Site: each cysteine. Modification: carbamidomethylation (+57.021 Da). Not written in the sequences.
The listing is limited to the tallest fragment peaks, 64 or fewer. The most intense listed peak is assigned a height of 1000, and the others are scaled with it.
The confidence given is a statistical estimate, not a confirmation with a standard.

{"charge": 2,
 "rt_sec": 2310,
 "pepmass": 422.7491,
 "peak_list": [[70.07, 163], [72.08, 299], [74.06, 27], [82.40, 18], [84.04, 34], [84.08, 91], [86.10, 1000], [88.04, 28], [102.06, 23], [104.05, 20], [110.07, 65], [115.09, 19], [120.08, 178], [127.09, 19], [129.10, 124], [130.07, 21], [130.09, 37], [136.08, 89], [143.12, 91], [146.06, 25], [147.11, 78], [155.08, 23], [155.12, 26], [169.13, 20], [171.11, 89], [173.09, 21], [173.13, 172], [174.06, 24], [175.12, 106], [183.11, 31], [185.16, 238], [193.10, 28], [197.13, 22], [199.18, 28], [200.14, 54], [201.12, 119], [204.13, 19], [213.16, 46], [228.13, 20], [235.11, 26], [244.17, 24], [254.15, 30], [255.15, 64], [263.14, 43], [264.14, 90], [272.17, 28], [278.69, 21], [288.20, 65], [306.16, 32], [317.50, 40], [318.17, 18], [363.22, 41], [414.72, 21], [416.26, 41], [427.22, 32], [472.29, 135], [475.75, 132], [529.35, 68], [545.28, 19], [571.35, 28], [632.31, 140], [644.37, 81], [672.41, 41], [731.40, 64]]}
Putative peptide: LSDLQLR
Estimated confidence: near certain
Modified residues: none
Chemical formula: C36H65N11O12
Calculated monoisotopic mass: 843.4814 Da
Precursor error: +2.6 ppm
Cleavages seen: 6 of 6
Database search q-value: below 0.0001
Neutral mass: 843.484 Da
Fragment ions:
ion	m/z
immonium Q-NH3	84.04
immonium L/I	86.10
immonium D	88.04
a2	173.13
y1	175.12
b2-H2O	183.11
b2	201.12
y2	288.20
y3	416.26
y4	529.35
y5	644.37
y6	731.40

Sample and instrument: The sample was prepared from Nasonia vitripennis. Enzyme: trypsin. Source instrument: Q Exactive HF.